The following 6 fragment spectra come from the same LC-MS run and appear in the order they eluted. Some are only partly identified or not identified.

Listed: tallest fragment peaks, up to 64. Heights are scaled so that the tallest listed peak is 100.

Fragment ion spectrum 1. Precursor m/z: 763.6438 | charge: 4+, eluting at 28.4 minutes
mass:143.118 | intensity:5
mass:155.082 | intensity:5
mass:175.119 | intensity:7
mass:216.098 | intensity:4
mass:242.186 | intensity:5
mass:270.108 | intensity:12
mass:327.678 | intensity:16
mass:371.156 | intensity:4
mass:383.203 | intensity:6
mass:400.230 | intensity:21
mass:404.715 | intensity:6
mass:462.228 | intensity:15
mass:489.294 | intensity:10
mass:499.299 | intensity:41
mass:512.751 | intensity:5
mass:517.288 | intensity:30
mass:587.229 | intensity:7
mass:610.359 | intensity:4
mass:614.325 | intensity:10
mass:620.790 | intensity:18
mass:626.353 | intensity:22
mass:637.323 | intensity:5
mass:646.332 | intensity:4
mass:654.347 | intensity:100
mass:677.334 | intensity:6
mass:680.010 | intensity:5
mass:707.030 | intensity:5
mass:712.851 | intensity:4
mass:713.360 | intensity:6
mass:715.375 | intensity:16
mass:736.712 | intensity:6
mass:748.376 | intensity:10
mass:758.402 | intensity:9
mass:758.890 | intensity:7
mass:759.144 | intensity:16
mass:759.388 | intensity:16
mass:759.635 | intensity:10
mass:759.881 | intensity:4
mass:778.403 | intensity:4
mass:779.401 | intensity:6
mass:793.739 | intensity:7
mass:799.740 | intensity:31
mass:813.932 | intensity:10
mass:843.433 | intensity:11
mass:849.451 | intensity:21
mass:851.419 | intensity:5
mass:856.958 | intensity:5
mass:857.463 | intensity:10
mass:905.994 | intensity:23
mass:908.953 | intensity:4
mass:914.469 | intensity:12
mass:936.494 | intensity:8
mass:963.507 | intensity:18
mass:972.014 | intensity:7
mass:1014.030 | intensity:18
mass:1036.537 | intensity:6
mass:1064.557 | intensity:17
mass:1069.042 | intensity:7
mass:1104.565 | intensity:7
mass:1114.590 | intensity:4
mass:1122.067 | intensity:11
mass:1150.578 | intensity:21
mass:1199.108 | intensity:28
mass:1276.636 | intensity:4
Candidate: RGGFVHPGDTTDLAAERGVTVAQTDVPGAR at M+1
Conf.: 0.99
Calculated mass: 3049.5330 Da
Matched peaks:
654.347: b6
499.299: y5
799.740: y24 3+
517.288: b5
1199.108: y24 2+
905.994: y18 2+
626.353: a6
400.230: y4
1150.578: y23 2+
849.451: y17 2+
620.790: b12 2+
963.507: y19 2+
1014.030: y20 2+
1064.557: y21 2+
759.388: precursor-H2O 4+ 2nd isotope
715.375: y7
759.144: precursor-H2O 4+ isotope
327.678: b6 2+
462.228: b9 2+
270.108: internal PGD
914.469: y9
843.433: y8
1122.067: y22 2+
489.294: a5
759.635: precursor-H2O 4+ 3rd isotope
813.932: y16 2+
614.325: y6
748.376: b15 2+
758.890: precursor-H2O 4+
1104.565: b22 2+
175.119: y1
1069.042: b21 2+
587.229: internal PGDTTD
383.203: y4-NH3
779.401: b23 3+
677.334: b13 2+
736.712: b22 3+
404.715: b8 2+
512.751: b10 2+
155.082: internal PG
851.419: b25 3+
680.010: b20 3+
637.323: b6-NH3
1114.590: y11
712.851: b14 2+
1276.636: b25 2+
371.156: internal PGDT
646.332: b19 3+

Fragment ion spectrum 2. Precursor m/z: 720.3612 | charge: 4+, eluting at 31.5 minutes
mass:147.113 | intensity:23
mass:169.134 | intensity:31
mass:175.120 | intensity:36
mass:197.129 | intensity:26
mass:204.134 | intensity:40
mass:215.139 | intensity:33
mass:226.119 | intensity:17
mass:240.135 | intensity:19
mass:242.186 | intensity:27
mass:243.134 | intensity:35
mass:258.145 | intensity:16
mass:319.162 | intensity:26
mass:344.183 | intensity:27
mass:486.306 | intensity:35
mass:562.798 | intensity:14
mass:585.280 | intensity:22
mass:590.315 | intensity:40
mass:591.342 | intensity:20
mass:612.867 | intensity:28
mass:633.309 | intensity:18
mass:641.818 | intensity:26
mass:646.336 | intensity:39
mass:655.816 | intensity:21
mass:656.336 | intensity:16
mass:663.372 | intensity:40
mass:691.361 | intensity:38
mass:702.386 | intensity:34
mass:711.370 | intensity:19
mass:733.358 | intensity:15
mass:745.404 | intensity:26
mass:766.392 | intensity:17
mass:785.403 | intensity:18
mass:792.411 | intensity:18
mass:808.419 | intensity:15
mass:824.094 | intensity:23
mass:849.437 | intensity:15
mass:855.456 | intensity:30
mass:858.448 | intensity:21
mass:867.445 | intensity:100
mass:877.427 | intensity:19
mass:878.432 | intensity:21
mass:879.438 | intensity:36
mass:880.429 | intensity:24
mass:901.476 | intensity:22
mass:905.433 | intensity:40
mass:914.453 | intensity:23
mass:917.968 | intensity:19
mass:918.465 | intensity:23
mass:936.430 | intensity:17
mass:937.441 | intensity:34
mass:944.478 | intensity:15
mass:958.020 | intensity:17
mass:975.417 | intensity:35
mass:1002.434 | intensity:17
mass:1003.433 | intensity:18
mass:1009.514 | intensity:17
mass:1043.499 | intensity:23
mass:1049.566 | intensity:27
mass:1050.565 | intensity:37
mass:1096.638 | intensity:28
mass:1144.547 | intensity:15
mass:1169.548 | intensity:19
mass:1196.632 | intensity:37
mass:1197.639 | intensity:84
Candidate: LDKLGEEEETPSIRGWSASTTGTIDGK at M+1
Conf.: 0.90
Calculated mass: 2876.4040 Da
Matched peaks:
867.445: y17 2+
590.315: y6
204.134: y2
691.361: y7
879.438: y9
319.162: y3
918.465: y18 2+ isotope
147.113: y1
914.453: b8
1043.499: b9
858.448: y17-H2O 2+
655.816: b12-H2O 2+
917.968: y18 2+
792.411: y8
785.403: b7
766.392: y15-H2O 2+
258.145: y5-H2O 2+
1144.547: b10

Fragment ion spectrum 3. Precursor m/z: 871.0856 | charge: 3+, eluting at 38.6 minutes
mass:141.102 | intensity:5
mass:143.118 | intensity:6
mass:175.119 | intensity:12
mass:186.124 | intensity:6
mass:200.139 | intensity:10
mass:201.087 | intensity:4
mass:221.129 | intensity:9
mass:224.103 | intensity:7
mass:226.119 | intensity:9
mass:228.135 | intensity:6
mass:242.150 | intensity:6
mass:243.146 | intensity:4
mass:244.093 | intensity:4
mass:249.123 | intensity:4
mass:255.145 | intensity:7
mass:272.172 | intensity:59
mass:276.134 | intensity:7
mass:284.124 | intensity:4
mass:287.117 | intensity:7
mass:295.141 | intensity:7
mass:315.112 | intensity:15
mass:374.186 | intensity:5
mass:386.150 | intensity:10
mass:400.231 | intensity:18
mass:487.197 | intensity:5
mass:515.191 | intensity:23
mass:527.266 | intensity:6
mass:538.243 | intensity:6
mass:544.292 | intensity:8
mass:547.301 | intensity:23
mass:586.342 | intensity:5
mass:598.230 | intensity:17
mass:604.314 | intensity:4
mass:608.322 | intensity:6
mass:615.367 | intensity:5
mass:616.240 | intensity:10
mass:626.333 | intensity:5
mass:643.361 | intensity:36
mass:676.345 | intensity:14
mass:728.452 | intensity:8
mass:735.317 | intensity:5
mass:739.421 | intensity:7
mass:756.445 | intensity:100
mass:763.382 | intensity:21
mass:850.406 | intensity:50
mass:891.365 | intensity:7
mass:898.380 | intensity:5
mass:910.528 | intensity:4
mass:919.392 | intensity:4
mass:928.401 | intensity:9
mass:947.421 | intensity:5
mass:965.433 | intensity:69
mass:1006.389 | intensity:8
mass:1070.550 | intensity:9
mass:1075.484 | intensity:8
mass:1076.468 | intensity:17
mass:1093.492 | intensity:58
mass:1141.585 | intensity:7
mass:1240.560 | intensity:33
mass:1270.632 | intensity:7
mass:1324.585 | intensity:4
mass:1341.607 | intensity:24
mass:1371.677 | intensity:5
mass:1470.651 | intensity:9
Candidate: [Carbamidomethyl]-GLMGKVIPGC[Carbamidomethyl]AETFQDSSEFQPR
Conf.: 0.70
Lower-ranked matches: another sequence or form 0.30
Matched peaks:
756.445: b7
965.433: y8
272.172: y2
1093.492: y9
850.406: y7
643.361: b6
1240.560: y10
1341.607: y11
547.301: y4
515.191: internal PGC[Carbamidomethyl]AE
763.382: y6
400.231: y3
1076.468: y9-NH3
315.112: internal PGC[Carbamidomethyl]
676.345: y5
175.119: y1
616.240: internal PGC[Carbamidomethyl]AET
200.139: a2
386.150: internal PGC[Carbamidomethyl]A
1070.550: b10
221.129: internal TF-CO
1470.651: y12
928.401: y16 2+
226.119: internal QP
544.292: b5
728.452: a7
1075.484: y9-H2O
1141.585: b11
276.134: internal FQ
255.145: y2-NH3
739.421: b7-NH3
1270.632: b12
186.124: internal GK
538.243: y9-H2O 2+
228.135: b2
527.266: b5-NH3
626.333: b6-NH3
1371.677: b13
947.421: y8-H2O
615.367: a6
201.087: internal AE
919.392: y16-H2O 2+
249.123: internal TF
244.093: internal QD
1324.585: y11-NH3

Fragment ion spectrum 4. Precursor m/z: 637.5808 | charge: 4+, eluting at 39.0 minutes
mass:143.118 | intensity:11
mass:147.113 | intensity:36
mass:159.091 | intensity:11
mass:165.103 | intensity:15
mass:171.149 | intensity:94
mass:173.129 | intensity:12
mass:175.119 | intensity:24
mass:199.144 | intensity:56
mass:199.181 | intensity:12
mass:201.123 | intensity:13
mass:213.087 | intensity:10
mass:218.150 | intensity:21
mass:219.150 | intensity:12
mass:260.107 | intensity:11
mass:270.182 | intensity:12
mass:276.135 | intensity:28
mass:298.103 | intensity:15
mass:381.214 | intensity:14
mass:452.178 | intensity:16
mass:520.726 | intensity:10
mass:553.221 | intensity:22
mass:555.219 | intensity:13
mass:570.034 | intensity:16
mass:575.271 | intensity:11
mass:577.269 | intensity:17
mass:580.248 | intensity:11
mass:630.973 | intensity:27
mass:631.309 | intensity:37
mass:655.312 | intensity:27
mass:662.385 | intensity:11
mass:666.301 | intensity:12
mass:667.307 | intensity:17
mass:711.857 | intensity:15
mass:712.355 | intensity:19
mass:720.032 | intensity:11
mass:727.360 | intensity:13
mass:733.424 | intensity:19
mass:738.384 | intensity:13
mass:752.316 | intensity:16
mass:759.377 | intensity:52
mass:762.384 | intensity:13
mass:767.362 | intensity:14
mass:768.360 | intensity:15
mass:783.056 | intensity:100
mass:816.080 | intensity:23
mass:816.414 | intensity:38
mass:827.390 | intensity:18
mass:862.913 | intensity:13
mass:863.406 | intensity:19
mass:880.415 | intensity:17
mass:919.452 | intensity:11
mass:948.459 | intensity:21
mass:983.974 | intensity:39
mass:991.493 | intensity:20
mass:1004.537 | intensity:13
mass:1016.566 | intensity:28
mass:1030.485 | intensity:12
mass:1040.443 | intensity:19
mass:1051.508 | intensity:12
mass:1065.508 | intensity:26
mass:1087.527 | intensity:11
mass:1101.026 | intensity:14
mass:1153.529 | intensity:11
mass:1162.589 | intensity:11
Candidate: VVAPWREWEIQGREDAIEYAK at M+2
Conf.: 0.50
Lower-ranked matches: another sequence or form 0.50
Matched peaks:
783.056: y19 3+
171.149: a2
199.144: b2
759.377: y18 3+
816.414: y20 3+ isotope
631.309: y11-H2O 2+
147.113: y1
816.080: y20 3+
218.150: y2
381.214: y3
201.123: y2-NH3
270.182: b3
159.091: imm. W

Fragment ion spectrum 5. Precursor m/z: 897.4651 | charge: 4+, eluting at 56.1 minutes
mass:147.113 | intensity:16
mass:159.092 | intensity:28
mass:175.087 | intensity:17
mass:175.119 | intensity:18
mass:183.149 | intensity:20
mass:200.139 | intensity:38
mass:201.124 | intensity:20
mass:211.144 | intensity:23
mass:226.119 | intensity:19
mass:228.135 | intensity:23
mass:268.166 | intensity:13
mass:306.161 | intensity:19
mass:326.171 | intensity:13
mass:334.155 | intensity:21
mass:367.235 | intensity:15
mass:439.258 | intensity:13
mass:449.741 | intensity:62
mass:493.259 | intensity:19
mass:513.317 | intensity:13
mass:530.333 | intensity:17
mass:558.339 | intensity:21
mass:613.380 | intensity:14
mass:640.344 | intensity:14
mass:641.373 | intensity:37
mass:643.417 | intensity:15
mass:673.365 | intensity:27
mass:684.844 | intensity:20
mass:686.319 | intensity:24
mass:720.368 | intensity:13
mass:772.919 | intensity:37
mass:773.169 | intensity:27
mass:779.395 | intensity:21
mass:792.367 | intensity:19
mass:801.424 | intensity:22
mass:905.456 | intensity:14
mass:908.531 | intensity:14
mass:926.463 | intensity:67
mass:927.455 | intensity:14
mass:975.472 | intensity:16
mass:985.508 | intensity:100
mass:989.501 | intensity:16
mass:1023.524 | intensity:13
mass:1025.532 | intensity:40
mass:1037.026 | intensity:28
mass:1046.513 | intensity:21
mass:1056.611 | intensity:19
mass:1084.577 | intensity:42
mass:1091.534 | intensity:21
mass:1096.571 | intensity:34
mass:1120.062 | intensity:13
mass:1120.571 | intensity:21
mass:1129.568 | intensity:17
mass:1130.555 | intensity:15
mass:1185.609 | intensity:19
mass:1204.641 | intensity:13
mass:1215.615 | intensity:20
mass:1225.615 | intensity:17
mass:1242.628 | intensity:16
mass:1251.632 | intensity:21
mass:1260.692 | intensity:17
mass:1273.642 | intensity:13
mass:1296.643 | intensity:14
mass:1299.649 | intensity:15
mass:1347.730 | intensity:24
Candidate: FWC[Carbamidomethyl]TWQIDRGDKLPLGVPSLMVSPQDVNLGR at M+2
Conf.: 0.90
Calculated mass: 3583.8068 Da
Organism: Arabidopsis thaliana
Matched peaks:
985.508: y9
449.741: y8 2+
1084.577: y10
1037.026: b17 2+
159.092: imm. W
673.365: y6
801.424: y7
1120.571: b19-H2O 2+ isotope
334.155: b2
558.339: y5
1215.615: y11
306.161: a2
493.259: y9 2+
1185.609: b20 2+
175.119: y1
1242.628: b21-NH3 2+
367.235: internal PLGV
1120.062: b19-H2O 2+
268.166: internal PLG

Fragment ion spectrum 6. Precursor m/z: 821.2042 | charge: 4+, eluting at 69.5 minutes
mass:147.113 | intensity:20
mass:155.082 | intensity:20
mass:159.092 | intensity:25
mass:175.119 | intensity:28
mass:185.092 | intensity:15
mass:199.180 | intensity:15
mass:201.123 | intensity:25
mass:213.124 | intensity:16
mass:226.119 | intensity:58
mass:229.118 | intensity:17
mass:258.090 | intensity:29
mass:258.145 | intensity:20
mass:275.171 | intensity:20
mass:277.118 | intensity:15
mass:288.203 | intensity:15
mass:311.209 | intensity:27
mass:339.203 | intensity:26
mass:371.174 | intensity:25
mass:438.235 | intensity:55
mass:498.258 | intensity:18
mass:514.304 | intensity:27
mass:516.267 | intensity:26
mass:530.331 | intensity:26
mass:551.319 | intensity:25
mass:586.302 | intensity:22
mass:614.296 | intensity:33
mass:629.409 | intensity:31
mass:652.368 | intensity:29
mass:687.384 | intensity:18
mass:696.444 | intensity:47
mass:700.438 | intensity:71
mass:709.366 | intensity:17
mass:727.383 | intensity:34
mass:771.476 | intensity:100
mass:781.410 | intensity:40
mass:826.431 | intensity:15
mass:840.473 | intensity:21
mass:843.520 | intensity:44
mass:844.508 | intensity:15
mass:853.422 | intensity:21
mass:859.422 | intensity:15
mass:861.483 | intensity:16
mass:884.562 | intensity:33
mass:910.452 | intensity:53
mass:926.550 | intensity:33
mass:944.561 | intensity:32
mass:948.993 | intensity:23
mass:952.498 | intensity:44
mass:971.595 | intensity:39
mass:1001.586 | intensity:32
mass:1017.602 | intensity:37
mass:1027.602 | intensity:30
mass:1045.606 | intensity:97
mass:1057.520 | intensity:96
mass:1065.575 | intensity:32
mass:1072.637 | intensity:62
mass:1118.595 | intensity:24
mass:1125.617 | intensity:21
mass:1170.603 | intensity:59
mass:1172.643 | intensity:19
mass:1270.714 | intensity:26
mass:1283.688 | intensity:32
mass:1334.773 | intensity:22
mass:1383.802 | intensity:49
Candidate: ALRELLFTTPGALPC[Carbamidomethyl]LSGVILFEETLYQK at M+2
Conf.: 0.99
Calculated mass: 3278.7625 Da
Organism: Arabidopsis thaliana
Matched peaks:
1045.606: b9
1057.520: y8
1170.603: y9
226.119: internal PGA
438.235: y3
910.452: y7
1383.802: b13
696.444: b6
781.410: y6
926.550: b8-H2O
614.296: internal PC[Carbamidomethyl]LSGV
1283.688: y10
944.561: b8
1027.602: b9-H2O
652.368: y5
258.090: internal PC[Carbamidomethyl]
514.304: b9-H2O 2+
1270.714: b12
339.203: internal PGAL
201.123: internal LS
551.319: y4
371.174: internal LPC[Carbamidomethyl]
948.993: y16 2+
258.145: y2-NH3
155.082: internal PG
147.113: y1
275.171: y2
277.118: internal FE

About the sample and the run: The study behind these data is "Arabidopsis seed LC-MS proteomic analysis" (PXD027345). This sample is of Arabidopsis thaliana origin. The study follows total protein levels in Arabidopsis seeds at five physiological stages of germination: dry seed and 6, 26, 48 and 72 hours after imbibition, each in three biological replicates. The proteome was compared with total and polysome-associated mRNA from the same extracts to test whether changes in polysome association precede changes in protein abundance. Experimental condition: strain: Columbia-0; material: germinating seeds; genotype: wild type; extract: total protein, chloroform/methanol precipitation, tryptic digest. The peptides result from digestion with trypsin. Mass spectrometer Q Exactive HF, fragmentation HCD.